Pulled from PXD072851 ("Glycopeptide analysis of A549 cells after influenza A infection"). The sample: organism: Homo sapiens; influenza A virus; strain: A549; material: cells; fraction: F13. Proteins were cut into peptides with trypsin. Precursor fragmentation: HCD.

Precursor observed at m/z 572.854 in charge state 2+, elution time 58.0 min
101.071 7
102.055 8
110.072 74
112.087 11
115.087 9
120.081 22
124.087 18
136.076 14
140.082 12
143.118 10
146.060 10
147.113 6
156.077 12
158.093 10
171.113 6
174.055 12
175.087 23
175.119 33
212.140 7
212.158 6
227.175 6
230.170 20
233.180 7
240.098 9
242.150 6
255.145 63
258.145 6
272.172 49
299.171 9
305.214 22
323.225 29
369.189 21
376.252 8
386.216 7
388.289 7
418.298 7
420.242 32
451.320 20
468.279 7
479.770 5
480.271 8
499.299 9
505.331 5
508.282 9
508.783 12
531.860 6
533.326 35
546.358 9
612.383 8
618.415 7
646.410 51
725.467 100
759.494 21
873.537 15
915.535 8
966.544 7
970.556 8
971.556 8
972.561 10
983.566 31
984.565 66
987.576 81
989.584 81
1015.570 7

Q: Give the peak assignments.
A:
  112.087 immonium R-NH3
  158.093 y1-NH3
  175.119 y1
  255.145 y2-NH3
  272.172 y2
  305.214 intact tag
  369.189 y3-NH3
  386.216 y3
  420.242 b1
  499.299 y4
  505.331 a2
  533.326 b2
  612.383 y5
  618.415 a3
  646.410 b3
  725.467 y6
  759.494 b4
  873.537 b5

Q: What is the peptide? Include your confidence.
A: [+304.2071]-DLILNPR, probability 99%

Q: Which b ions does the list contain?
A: b1, b2, b3, b4 and b5.